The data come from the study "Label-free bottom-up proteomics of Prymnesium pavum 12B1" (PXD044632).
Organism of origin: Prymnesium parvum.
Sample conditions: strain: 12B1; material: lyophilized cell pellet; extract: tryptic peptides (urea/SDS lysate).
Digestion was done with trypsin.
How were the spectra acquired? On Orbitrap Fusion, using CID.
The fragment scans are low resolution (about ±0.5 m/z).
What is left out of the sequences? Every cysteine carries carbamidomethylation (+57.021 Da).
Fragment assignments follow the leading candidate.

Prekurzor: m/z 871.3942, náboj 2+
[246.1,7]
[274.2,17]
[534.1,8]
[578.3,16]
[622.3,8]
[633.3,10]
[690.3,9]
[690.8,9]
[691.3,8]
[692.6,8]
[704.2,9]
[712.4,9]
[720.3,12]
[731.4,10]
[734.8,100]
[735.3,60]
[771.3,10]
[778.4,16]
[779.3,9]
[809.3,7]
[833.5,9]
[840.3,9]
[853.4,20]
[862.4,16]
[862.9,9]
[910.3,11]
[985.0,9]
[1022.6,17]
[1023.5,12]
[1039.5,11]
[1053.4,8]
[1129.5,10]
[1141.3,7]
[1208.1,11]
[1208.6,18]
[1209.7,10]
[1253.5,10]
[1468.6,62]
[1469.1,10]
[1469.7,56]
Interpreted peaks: y5 at 578.3, y6 +I at 691.3, y7 +S at 778.4, y9 +DE at 1022.6, y10 +W at 1208.6, y12 +PY at 1468.6, y12++ at 734.8, b2 +CL at 274.2, b4 +PY at 534.1, b5 +W at 720.3, a2 at 246.1, precursor-H2O++ at 862.4, y7 13C at 779.3, y9 13C at 1023.5, y10 13C at 1209.7
Interpretation: CLPYWDESICSALK, 90%
Mods: only the fixed ones
Elemental formula: C77H116N18O24S2
Monoisotopic mass: 1740.7851 Da
Error: -6.5 ppm
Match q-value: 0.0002
Protein match: phosphoglycerate mutase (2,3-diphosphoglycerate-dependent) (AB1Y20_011002, A0AB34IMS7)
Residues: 197-210